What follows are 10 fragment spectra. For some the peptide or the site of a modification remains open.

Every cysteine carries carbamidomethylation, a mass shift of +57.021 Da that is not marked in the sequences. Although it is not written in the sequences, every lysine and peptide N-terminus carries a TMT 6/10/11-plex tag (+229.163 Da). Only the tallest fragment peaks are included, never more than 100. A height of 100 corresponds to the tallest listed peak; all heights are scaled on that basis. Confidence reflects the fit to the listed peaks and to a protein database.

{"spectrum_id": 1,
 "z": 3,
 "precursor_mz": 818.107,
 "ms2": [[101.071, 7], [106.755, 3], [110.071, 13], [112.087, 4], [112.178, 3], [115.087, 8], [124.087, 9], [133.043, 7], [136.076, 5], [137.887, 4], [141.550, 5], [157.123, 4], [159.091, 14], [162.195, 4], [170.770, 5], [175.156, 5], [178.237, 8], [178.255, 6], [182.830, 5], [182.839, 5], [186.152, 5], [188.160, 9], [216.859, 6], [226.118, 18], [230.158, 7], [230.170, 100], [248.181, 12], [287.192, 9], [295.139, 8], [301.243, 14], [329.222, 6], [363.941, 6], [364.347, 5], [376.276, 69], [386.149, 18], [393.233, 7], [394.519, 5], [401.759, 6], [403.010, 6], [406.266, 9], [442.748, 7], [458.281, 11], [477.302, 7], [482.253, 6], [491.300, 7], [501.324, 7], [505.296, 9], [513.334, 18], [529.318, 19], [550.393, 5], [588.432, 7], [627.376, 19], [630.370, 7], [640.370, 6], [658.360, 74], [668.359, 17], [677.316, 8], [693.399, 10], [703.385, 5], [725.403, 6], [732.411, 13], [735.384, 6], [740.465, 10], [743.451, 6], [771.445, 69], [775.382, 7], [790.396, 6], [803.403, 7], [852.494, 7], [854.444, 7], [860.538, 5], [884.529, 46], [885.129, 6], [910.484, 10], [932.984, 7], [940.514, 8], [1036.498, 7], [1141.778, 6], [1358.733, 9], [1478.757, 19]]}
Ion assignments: 230.170 (intact tag) | 658.360 (b4) | 771.445 (b5) | 376.276 (y1) | 884.529 (b6) | 627.376 (y3) | 529.318 (b3) | 386.149 (internal-PQC) | 513.334 (y2) | 301.243 (a1) | 159.091 (imm. W) | 110.071 (imm. H) | 458.281 (b2) | 740.465 (y4) | 101.071 (imm. Q) | 133.043 (imm. C(cam)) | 501.324 (a3) | 743.451 (a5)
Proposed peptide: VEAELLPQCWEQINHK
Match confidence: near certain
Runners-up: none close
Molecular formula: C104[13C]8H176N26[15N]2O31S
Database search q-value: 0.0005
Protein's organism: Homo sapiens

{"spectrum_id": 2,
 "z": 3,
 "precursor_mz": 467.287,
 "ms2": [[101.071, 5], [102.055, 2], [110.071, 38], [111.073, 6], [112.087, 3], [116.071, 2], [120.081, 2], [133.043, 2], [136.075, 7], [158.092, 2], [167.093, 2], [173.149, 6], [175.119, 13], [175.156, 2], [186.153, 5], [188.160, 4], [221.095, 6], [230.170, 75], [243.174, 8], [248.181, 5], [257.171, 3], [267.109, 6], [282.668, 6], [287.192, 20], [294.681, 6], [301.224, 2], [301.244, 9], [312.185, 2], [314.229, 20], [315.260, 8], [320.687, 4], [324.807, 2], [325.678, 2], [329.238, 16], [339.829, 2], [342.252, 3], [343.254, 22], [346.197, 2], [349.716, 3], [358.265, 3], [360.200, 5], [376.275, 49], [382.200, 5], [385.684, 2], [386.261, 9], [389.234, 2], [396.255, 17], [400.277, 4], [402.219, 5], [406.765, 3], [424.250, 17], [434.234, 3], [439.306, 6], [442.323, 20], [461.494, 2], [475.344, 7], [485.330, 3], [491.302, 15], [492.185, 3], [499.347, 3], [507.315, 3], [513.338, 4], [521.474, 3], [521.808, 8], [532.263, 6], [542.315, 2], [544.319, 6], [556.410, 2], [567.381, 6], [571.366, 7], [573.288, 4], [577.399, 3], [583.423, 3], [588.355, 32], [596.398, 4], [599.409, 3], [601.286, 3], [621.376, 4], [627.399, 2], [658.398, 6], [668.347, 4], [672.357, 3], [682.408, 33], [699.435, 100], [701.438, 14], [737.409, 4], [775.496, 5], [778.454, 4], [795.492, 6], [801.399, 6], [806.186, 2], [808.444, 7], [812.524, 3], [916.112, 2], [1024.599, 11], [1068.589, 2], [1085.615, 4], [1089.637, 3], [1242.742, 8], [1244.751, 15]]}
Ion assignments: 699.435 (b5) | 588.355 (y5) | 287.192 (b1) | 701.438 (y6) | 175.119 (y1) | 294.681 (y5++) | 101.071 (imm. Q) | 400.277 (b2) | 812.524 (b6) | 112.087 (imm. R-NH3) | 158.092 (y1-NH3)
Proposed peptide: GILDALLQTAR
Match confidence: likely
Runners-up: none close

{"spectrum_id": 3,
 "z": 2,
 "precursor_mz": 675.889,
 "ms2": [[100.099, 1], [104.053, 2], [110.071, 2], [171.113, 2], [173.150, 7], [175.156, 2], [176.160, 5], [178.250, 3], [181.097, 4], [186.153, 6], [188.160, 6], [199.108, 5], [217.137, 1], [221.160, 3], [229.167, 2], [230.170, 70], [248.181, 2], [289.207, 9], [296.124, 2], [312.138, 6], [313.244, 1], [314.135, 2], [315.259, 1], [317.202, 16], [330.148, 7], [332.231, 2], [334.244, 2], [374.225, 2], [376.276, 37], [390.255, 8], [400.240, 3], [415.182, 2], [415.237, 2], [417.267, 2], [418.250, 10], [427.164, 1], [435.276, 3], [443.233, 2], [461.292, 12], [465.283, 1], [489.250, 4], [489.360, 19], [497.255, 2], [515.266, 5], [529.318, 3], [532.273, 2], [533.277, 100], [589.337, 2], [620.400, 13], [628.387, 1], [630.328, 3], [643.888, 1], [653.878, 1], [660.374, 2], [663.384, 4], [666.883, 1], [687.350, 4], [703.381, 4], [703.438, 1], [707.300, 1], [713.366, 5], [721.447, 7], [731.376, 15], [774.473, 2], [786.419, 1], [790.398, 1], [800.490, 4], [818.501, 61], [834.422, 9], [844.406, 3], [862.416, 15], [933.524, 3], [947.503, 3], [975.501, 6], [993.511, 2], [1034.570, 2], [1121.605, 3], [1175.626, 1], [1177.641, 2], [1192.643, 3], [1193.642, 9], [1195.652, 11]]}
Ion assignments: 533.277 (b3) | 230.170 (intact tag) | 818.501 (y5) | 376.276 (y1) | 489.360 (y2) | 317.202 (b1) | 862.416 (b6) | 731.376 (b5) | 620.400 (y3) | 418.250 (b2) | 834.422 (a6) | 289.207 (a1) | 390.255 (a2) | 721.447 (y4) | 330.148 (internal-PTM) | 975.501 (b7) | 312.138 (internal-PTM-H2O) | 515.266 (b3-H2O) | 713.366 (b5-H2O) | 199.108 (internal-PT) | 703.381 (a5) | 181.097 (internal-PT-H2O) | 800.490 (y5-H2O) | 844.406 (b6-H2O) | 933.524 (y6) | 947.503 (a7) | 630.328 (b4) | 400.240 (b2-H2O) | 1034.570 (y7) | 104.053 (imm. M) | 443.233 (internal-PTMI) | 296.124 (internal-TDP-H2O) | 171.113 (internal-PT-CO) | 314.135 (internal-TDP) | 415.182 (internal-TDPT) | 666.883 (precursor-H2O++) | 703.438 (y4-H2O)
Proposed peptide: STDPTMIK
Match confidence: near certain
Runners-up: none close
Molecular formula: C53[13C]8H105N11[15N]2O18S
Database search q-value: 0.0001
Protein's organism: Homo sapiens

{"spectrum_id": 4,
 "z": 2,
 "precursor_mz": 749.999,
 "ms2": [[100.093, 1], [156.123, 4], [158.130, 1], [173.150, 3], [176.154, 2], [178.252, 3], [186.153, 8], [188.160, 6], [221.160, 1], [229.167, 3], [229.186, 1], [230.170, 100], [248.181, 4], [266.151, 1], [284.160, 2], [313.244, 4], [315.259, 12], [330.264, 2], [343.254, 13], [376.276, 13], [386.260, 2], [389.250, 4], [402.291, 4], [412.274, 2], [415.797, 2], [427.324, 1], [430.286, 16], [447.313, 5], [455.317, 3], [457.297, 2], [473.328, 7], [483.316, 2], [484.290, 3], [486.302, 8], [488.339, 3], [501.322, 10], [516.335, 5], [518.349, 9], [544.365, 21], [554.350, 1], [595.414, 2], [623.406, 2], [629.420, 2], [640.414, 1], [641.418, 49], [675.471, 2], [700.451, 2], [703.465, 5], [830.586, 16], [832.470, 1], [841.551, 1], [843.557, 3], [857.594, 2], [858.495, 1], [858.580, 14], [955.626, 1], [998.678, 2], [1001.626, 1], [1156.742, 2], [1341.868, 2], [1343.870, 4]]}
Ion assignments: 230.170 (intact tag) | 641.418 (y4) | 544.365 (y3) | 430.286 (b2) | 830.586 (a4) | 858.580 (b4) | 376.276 (y1) | 343.254 (b1) | 315.259 (a1) | 501.322 (b3) | 473.328 (a3) | 516.335 (internal-SAK) | 447.313 (y2) | 402.291 (a2) | 455.317 (internal-KP) | 412.274 (b2-H2O) | 483.316 (b3-H2O) | 998.678 (y5) | 623.406 (y4-H2O) | 1156.742 (y7) | 841.551 (b4-NH3) | 955.626 (b5) | 266.151 (internal-PPA) | 427.324 (internal-KP-CO)
Proposed peptide: LSAKPPAK
Match confidence: near certain
Runners-up: none close
Molecular formula: C61[13C]12H126N13[15N]3O16
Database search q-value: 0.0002
Protein's organism: Homo sapiens

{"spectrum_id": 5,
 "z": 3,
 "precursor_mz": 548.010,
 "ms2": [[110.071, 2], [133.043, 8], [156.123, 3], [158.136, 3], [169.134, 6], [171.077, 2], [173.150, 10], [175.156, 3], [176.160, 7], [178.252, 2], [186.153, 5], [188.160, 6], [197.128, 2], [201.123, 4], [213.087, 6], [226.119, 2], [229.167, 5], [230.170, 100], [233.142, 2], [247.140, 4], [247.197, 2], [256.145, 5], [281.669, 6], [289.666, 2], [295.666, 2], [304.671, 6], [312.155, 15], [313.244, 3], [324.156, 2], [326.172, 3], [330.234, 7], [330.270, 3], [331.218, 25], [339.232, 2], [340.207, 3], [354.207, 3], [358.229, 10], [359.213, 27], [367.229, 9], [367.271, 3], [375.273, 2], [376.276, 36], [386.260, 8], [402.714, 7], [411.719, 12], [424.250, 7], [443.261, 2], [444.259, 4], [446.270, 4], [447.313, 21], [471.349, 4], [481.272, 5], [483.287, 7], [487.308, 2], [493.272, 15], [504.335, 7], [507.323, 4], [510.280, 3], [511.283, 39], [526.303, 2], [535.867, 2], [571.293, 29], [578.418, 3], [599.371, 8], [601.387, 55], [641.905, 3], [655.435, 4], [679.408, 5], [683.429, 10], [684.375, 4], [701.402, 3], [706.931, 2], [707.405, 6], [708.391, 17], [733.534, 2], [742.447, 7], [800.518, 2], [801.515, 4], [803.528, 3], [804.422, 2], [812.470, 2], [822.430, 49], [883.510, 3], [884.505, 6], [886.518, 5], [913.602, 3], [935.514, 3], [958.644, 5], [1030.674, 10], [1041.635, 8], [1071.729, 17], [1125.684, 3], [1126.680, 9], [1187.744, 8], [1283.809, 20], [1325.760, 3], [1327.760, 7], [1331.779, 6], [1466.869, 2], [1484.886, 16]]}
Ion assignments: 230.170 (intact tag) | 601.387 (y3) | 376.276 (y1) | 571.293 (b3) | 359.213 (b1) | 331.218 (a1) | 1283.809 (y7) | 1071.729 (y5) | 683.429 (internal-PDIK) | 1041.635 (b5) | 504.335 (y2) | 958.644 (y4) | 684.375 (b4) | 326.172 (internal-PDI) | 487.308 (y2-NH3)
Proposed peptide: EPDIKPQK
Match confidence: near certain
Runners-up: none close
Molecular formula: C66[13C]12H131N14[15N]3O20
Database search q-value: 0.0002
Protein's organism: Homo sapiens

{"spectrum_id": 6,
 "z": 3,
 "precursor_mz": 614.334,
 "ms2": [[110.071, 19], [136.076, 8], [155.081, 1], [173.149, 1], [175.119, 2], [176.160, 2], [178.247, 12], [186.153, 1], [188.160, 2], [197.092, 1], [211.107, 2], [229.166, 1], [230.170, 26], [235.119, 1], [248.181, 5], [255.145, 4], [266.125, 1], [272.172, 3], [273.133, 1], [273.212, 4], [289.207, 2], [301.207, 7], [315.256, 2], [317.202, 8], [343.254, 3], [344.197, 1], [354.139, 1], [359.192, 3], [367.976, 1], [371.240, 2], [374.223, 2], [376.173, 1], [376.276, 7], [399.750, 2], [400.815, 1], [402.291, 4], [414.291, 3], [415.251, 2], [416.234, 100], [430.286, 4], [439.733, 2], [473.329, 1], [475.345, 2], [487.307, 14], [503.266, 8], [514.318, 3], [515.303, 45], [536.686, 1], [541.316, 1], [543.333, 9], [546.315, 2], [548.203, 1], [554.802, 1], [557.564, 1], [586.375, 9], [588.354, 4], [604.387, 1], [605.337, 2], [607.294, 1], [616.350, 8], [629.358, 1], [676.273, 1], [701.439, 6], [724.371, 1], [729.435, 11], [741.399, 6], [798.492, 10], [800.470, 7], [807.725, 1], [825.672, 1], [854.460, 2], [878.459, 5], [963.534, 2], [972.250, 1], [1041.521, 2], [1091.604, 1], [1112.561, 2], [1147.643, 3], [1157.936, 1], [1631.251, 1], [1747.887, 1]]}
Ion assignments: 416.234 (b2) | 230.170 (intact tag) | 110.071 (imm. H) | 729.435 (b5) | 503.266 (b3) | 136.076 (imm. Y) | 616.350 (b4) | 301.207 (b1) | 800.470 (b6) | 701.439 (a5) | 741.399 (y6) | 878.459 (y7) | 273.212 (a1) | 255.145 (y2-NH3) | 588.354 (a4) | 272.172 (y2) | 1041.521 (y8) | 175.119 (y1) | 1112.561 (y9) | 963.534 (b7) | 439.733 (y7++) | 371.240 (y3) | 724.371 (y6-NH3) | 266.125 (internal-HQ)
Proposed peptide: ADSILAYHQQNVPR
Match confidence: near certain
Runners-up: none close
Molecular formula: C78[13C]4H130N23[15N]O24
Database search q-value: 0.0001
Protein's organism: Homo sapiens

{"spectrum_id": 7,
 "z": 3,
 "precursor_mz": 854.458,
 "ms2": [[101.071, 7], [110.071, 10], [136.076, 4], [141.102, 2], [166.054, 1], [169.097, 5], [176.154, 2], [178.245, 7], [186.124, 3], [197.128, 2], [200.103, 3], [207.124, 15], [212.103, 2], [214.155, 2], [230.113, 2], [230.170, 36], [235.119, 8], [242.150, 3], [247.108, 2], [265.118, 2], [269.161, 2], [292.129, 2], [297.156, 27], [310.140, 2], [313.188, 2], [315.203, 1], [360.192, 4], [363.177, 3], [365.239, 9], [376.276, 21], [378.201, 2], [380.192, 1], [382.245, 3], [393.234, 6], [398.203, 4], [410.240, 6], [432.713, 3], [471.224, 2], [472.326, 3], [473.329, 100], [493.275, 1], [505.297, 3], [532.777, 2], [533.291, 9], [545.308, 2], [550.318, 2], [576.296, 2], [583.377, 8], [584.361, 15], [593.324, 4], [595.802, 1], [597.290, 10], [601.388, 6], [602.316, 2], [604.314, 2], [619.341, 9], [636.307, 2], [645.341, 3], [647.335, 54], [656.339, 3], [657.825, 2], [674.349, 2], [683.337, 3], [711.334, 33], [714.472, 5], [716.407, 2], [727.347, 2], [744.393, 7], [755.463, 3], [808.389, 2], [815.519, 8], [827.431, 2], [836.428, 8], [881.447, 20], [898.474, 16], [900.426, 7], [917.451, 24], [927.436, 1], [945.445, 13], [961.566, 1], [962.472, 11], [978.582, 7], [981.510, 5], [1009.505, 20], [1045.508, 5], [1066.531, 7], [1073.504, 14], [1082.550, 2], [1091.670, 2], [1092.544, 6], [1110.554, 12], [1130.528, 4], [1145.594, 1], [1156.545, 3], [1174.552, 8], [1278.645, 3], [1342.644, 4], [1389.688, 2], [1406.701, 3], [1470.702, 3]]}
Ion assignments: 473.329 (y2) | 647.335 (b4-CH4SO) | 230.170 (intact tag) | 711.334 (b4) | 297.156 (internal-PAQ) | 917.451 (a6) | 376.276 (y1) | 881.447 (b6-CH4SO) | 1009.505 (b7-CH4SO) | 584.361 (y3-NH3) | 1073.504 (b7) | 945.445 (b6) | 1110.554 (b8-CH4SO) | 110.071 (imm. H) | 597.290 (b3) | 533.291 (b3-CH4SO) | 365.239 (a1) | 583.377 (y3-H2O) | 1174.552 (b8) | 815.519 (y5) | 744.393 (b5-CH4SO) | 101.071 (imm. Q) | 978.582 (y6) | 410.240 (internal-PAQL) | 601.388 (y3) | 393.234 (b1) | 714.472 (y4) | 1045.508 (a7) | 136.076 (imm. Y) | 360.192 (internal-LYT-H2O) | 1342.644 (b10) | 398.203 (internal-QTPA) | 683.337 (a4) | 1278.645 (b10-CH4SO) | 363.177 (internal-PHQ) | 1406.701 (b11-CH4SO) | 1156.545 (b8-H2O) | 1470.702 (b11) | 1091.670 (y7) | 378.201 (internal-LYT) | 636.307 (b9++) | 727.347 (b11-NH3++) | 808.389 (b5) | 313.188 (internal-AQL) | 674.349 (internal-PAQLYT) | 927.436 (b6-H2O)
Proposed peptide: YGM(+15.99)NPHQTPAQLYTLQPK
Match confidence: near certain
Runners-up: none close
Molecular formula: C110[13C]8H183N27[15N]2O32S
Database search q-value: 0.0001
Protein's organism: Homo sapiens

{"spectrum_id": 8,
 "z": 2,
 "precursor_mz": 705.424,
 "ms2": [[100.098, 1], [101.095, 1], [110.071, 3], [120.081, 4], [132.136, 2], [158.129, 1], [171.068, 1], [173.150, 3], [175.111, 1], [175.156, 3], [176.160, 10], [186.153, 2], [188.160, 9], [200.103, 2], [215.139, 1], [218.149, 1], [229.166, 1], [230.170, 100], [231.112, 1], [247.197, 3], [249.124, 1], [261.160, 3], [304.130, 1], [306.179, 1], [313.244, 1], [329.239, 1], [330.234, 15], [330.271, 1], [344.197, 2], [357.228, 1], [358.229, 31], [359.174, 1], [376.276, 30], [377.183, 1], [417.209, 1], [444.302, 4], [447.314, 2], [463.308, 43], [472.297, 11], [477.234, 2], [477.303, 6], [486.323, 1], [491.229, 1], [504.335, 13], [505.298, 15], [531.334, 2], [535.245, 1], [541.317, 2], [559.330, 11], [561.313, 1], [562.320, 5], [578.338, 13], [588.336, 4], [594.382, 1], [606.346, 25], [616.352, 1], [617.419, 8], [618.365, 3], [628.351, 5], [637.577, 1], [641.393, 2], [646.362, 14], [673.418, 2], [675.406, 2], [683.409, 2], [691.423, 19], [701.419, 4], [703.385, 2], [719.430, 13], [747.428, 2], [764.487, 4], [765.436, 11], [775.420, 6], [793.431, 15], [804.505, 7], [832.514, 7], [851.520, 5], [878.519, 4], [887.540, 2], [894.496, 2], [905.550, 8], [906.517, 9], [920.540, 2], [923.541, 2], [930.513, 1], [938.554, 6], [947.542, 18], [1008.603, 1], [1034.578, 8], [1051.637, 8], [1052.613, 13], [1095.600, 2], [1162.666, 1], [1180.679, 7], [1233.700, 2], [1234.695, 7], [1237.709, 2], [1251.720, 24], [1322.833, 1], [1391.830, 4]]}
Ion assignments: 230.170 (intact tag) | 463.308 (y2) | 358.229 (b1) | 376.276 (y1) | 606.346 (b3) | 691.423 (y4) | 947.542 (b6) | 330.234 (a1) | 505.298 (b2) | 578.338 (y3) | 719.430 (b4) | 1052.613 (y7) | 905.550 (y6) | 1034.578 (b7) | 804.505 (y5) | 832.514 (b5) | 477.303 (a2) | 701.419 (b4-H2O) | 588.336 (b3-H2O) | 120.081 (imm. F) | 887.540 (y6-H2O) | 561.313 (y3-NH3) | 231.112 (internal-FT-H2O) | 249.124 (internal-FT) | 930.513 (b6-NH3) | 215.139 (internal-TI)
Proposed peptide: QFTILDSK
Match confidence: near certain
Runners-up: none close
Molecular formula: C59[13C]8H110N12[15N]2O18
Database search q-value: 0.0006
Protein's organism: Homo sapiens

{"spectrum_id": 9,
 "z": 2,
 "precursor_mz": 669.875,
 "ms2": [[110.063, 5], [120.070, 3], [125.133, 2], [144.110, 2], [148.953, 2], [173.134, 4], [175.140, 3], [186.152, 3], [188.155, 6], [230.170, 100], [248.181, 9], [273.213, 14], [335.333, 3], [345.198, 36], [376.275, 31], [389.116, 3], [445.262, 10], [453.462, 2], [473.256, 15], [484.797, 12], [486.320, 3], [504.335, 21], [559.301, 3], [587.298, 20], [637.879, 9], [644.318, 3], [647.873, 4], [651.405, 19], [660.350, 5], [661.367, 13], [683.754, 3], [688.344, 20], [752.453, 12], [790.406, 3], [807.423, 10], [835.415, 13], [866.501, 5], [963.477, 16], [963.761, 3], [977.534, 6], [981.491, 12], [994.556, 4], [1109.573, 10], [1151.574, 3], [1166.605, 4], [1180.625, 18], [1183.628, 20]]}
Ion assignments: 230.170 (intact tag) | 345.198 (b1) | 376.275 (y1) | 504.335 (y2) | 587.298 (b3) | 688.344 (b4) | 651.405 (y3) | 963.477 (b6) | 473.256 (b2) | 661.367 (precursor-NH3++) | 835.415 (b5) | 752.453 (y4) | 807.423 (a5) | 445.262 (a2) | 977.534 (y6-NH3) | 866.501 (y5) | 660.350 (a4) | 994.556 (y6) | 559.301 (a3)
Proposed peptide: DQNTFQK
Match confidence: near certain
Runners-up: none close
Molecular formula: C53[13C]8H97N13[15N]2O18
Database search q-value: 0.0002
Protein's organism: Homo sapiens

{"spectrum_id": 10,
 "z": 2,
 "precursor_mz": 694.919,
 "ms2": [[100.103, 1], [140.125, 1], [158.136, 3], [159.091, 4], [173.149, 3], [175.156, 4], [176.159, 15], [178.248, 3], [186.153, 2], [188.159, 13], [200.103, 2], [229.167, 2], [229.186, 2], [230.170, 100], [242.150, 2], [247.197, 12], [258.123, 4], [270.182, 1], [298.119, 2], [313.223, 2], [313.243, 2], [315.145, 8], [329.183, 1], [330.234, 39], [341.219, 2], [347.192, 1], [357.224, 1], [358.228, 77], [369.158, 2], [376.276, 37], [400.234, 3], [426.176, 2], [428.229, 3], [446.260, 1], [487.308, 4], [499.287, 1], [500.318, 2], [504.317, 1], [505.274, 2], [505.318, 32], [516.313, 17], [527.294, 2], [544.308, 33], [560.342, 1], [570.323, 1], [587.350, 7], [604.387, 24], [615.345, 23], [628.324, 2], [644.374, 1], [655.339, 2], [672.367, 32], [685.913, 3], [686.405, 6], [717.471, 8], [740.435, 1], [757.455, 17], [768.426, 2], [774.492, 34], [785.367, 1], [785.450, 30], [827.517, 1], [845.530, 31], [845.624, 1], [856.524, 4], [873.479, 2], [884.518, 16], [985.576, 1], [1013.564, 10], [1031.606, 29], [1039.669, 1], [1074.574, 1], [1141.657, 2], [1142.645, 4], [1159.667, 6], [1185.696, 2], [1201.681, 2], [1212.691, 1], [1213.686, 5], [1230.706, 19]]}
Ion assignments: 230.170 (intact tag) | 358.228 (b1) | 330.234 (a1) | 376.276 (y1) | 774.492 (y5) | 544.308 (b2) | 505.318 (y2) | 672.367 (b4) | 845.530 (y6) | 785.450 (b5) | 1031.606 (y7) | 604.387 (y3) | 615.345 (b3) | 757.455 (a5) | 516.313 (y7++) | 884.518 (b6) | 1013.564 (b7) | 717.471 (y4) | 315.145 (internal-WAG) | 587.350 (a3) | 686.405 (precursor-NH3++) | 159.091 (imm. W) | 487.308 (y2-H2O) | 258.123 (internal-WA) | 856.524 (a6) | 428.229 (internal-WAGL) | 685.913 (precursor-H2O++) | 242.150 (internal-AGL) | 768.426 (b5-NH3) | 655.339 (b4-NH3) | 341.219 (internal-AGLV) | 270.182 (internal-GLV) | 644.374 (a4) | 827.517 (y6-H2O)
Proposed peptide: QWAGLVEK
Match confidence: near certain
Runners-up: none close
Molecular formula: C59[13C]8H107N13[15N]2O16
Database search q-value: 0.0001
Protein's organism: Homo sapiens

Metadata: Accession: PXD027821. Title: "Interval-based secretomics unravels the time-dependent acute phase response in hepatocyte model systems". In terms of species, the sample is from Homo sapiens. The peptides come from proteins digested with trypsin. These spectra were measured on Q Exactive.